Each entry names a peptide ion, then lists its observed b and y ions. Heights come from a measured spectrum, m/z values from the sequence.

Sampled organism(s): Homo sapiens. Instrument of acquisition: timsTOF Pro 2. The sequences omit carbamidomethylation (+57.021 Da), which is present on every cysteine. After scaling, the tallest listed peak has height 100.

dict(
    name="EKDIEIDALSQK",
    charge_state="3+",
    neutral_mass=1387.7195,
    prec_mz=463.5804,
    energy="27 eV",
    mzs=np.array([1027.53, 843.41, 774.44, 661.35, 615.30, 546.32, 486.26, 475.29, 387.72, 373.17, 362.20, 258.14]),
    intensities=np.array([34, 33, 76, 100, 59, 62, 72, 71, 72, 59, 79, 57]),
    ion=["b9", "b7", "y7", "y6", "b5", "y5", "b4", "y4", "y7^2", "b3", "y3", "b2"]
)

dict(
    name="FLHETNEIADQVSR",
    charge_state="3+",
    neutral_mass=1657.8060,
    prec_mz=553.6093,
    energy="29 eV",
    mzs=np.array([1298.60, 1055.52, 984.48, 917.47, 871.39, 788.43, 742.35, 675.34, 628.31, 604.30, 585.77, 527.26, 492.74, 489.28, 436.20, 398.22, 361.22, 262.15]),
    intensities=np.array([12, 21, 15, 14, 36, 8, 21, 100, 11, 25, 1, 18, 25, 29, 46, 9, 13, 24]),
    ion=["b11", "b9", "b8", "y8", "b7", "y7", "b6", "y6", "b5", "y5", "b10^2", "b4", "b8^2", "y4", "b7^2", "b3", "y3", "y2"]
)

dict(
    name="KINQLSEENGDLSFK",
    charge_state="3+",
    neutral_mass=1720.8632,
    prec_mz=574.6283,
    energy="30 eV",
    mzs=np.array([1038.47, 942.49, 909.43, 813.45, 780.39, 684.40, 666.35, 619.80, 609.32, 597.37, 557.28, 494.30, 484.29, 381.21, 356.23, 342.71, 294.18]),
    intensities=np.array([62, 53, 36, 38, 71, 77, 100, 58, 83, 49, 58, 42, 49, 95, 62, 75, 32]),
    ion=["y9", "b8", "y8", "b7", "y7", "b6", "y6", "y11^2", "y5", "b5", "b10^2", "y4", "b4", "y3", "b3", "b6^2", "y2"]
)

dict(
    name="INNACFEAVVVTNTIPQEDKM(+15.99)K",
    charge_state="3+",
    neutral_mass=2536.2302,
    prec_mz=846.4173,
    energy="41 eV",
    mzs=np.array([1419.71, 1219.60, 1098.54, 1019.46, 1004.51, 983.00, 920.39, 909.47, 891.42, 794.37, 660.83, 573.24, 446.22, 413.21]),
    intensities=np.array([37, 43, 94, 38, 29, 39, 44, 57, 95, 70, 100, 76, 88, 50]),
    ion=["y12", "y10", "y19^2", "b9", "y8", "y17^2", "b8", "y16^2", "y7", "y6", "y11^2", "b5", "y7^2", "b4"]
)

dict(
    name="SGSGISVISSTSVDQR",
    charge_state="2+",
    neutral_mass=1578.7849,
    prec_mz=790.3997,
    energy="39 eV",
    mzs=np.array([1178.60, 1091.57, 992.50, 976.49, 879.42, 792.38, 788.41, 701.38, 604.30, 588.30, 489.23, 418.20, 402.20, 303.18, 289.11]),
    intensities=np.array([43, 68, 45, 35, 100, 70, 29, 29, 54, 40, 52, 37, 40, 62, 70]),
    ion=["y11", "y10", "y9", "b11", "y8", "y7", "b9", "b8", "y5", "b7", "b6", "y3", "b5", "y2", "b4"]
)

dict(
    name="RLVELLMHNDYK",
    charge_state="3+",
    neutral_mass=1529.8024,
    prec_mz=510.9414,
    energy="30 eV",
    mzs=np.array([855.51, 807.35, 724.47, 692.86, 676.30, 611.39, 611.32, 553.81, 539.25, 498.30, 496.79, 404.18, 369.26, 338.66, 310.18]),
    intensities=np.array([97, 31, 30, 49, 63, 100, 47, 63, 45, 23, 58, 42, 30, 46, 52]),
    ion=["b7", "y6", "b6", "b11^2", "y5", "b5", "b10^2", "b9^2", "y4", "b4", "b8^2", "y6^2", "b3", "y5^2", "y2"]
)

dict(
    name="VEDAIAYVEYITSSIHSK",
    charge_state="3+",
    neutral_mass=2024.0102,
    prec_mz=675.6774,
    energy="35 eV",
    mzs=np.array([1263.66, 1164.59, 1035.55, 990.48, 939.96, 896.44, 872.48, 762.37, 759.40, 749.38, 658.35, 599.30, 571.32, 415.18, 371.20]),
    intensities=np.array([52, 54, 44, 40, 70, 66, 65, 63, 54, 66, 84, 65, 100, 70, 80]),
    ion=["y11", "y10", "y9", "b9", "b17^2", "b16^2", "y8", "b7", "y7", "y13^2", "y6", "b6", "y5", "b4", "y3"]
)

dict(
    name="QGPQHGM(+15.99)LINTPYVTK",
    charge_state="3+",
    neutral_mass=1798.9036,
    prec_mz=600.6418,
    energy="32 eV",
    mzs=np.array([1252.66, 1193.57, 1048.60, 935.52, 865.40, 836.43, 822.44, 807.92, 752.31, 727.35, 708.39, 607.34, 605.28, 597.29, 548.26, 510.29, 433.20, 411.20, 376.66, 347.23, 248.16]),
    intensities=np.array([23, 9, 15, 25, 19, 57, 90, 27, 34, 23, 70, 100, 21, 48, 14, 23, 53, 29, 92, 28, 23]),
    ion=["y11", "b11", "y9", "y8", "b8", "y15^2", "y7", "y14^2", "b7", "b13^2", "y6", "y5", "b6", "b11^2", "b5", "y4", "b8^2", "b4", "b7^2", "y3", "y2"]
)

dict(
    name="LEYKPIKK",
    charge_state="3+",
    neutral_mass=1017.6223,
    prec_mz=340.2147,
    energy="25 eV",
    mzs=np.array([776.50, 631.34, 613.44, 485.34, 388.29, 307.22, 275.21]),
    intensities=np.array([47, 47, 47, 100, 62, 65, 57]),
    ion=["y6", "b5", "y5", "y4", "y3", "y5^2", "y2"]
)

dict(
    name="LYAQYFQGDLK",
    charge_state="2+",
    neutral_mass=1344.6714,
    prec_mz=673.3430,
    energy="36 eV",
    mzs=np.array([1232.59, 1069.53, 998.49, 870.44, 707.37, 560.30, 476.25, 432.25, 260.20]),
    intensities=np.array([49, 53, 76, 76, 87, 85, 100, 94, 83]),
    ion=["y10", "y9", "y8", "y7", "y6", "y5", "b4", "y4", "y2"]
)

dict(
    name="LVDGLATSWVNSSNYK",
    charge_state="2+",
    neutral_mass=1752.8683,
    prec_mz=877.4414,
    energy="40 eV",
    mzs=np.array([1541.72, 1185.55, 1156.60, 1084.51, 997.47, 943.49, 811.39, 757.41, 712.33, 598.28, 569.33, 424.22, 385.21, 328.19]),
    intensities=np.array([38, 56, 6, 32, 65, 50, 94, 44, 31, 44, 12, 100, 23, 58]),
    ion=["y14", "y10", "b11", "y9", "y8", "b9", "y7", "b8", "y6", "y5", "b6", "y3", "b4", "b3"]
)

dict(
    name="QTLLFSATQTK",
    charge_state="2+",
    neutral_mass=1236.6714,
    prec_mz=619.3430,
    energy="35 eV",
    mzs=np.array([1008.57, 895.49, 782.40, 635.34, 548.30, 477.27, 456.28, 376.22, 248.16]),
    intensities=np.array([30, 15, 100, 41, 22, 30, 24, 23, 19]),
    ion=["y9", "y8", "y7", "y6", "y5", "y4", "b4", "y3", "y2"]
)

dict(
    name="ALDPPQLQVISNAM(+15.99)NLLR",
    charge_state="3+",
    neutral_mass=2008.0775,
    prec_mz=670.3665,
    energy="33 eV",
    mzs=np.array([1387.77, 1146.63, 1075.61, 962.53, 934.48, 863.46, 855.47, 847.45, 806.95, 735.40, 733.40, 662.37, 622.32, 515.33, 397.21, 300.16]),
    intensities=np.array([52, 100, 30, 62, 36, 57, 89, 27, 98, 54, 48, 47, 71, 52, 40, 66]),
    ion=["y12", "y10", "b10", "b9", "y8", "b8", "y15^2", "y7", "y14^2", "b7", "y6", "y5", "b6", "y4", "b4", "b3"]
)